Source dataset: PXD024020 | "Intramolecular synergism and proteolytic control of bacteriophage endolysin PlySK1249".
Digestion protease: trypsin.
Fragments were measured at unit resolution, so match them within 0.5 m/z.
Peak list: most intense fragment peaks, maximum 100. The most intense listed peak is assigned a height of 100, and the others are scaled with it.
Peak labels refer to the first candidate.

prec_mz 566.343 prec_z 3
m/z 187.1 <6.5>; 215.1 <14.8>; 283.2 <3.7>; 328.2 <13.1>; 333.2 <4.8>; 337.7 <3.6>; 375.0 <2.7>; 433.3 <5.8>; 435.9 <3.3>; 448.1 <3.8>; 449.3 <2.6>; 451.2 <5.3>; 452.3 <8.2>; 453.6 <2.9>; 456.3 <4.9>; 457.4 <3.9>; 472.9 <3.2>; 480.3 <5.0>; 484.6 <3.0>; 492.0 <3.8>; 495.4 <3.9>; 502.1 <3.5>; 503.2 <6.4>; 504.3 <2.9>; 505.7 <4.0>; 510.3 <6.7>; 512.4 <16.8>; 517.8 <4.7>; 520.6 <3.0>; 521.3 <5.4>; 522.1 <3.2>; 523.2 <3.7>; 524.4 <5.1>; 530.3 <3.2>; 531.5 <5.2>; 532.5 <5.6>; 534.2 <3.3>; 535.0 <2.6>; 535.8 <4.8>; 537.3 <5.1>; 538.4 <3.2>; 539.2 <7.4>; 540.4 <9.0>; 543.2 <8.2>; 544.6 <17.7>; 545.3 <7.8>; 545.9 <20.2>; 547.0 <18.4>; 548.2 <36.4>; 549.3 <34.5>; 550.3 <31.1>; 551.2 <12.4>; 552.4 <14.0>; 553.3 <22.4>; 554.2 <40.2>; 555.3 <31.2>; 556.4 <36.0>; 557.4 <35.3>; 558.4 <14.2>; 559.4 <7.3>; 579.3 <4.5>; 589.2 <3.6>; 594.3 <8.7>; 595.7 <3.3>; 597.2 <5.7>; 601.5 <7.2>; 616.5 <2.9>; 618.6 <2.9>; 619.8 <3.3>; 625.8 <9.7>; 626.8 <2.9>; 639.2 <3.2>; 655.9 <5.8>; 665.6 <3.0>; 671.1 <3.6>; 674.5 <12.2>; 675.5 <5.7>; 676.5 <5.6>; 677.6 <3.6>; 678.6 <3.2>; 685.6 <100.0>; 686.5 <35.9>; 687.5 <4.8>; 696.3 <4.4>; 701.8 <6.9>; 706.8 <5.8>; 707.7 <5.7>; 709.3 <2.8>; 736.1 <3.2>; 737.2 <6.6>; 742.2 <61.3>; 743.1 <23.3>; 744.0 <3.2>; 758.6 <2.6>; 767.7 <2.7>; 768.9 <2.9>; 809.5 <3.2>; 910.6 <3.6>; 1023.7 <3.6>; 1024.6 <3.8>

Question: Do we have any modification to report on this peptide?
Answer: The answer is no.

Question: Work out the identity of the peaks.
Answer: [(685.6, "y12++"), (742.2, "y13++"), (512.4, "b9++"), (215.1, "b2+"), (328.2, "b3+"), (674.5, "y6+"), (625.8, "b11++"), (543.2, "y5-H2O+"), (675.5, "y6+ iso1"), (333.2, "y3+"), (448.1, "y4+"), (910.6, "b8+"), (1023.7, "b9+")]

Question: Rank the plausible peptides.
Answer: TLIPLDKELIIDSVK
Chance of being right: 98%

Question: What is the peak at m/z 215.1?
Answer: The peak at m/z 215.1 is assigned to b2+, which represents the first 2 residues (TL), charge 1+.

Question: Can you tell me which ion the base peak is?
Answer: Peak m/z 685.6 -> y12++: the last 12 residues (PLDKELIIDSVK), charge 2+.

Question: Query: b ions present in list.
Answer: b2, b3, b8, b9 and b11.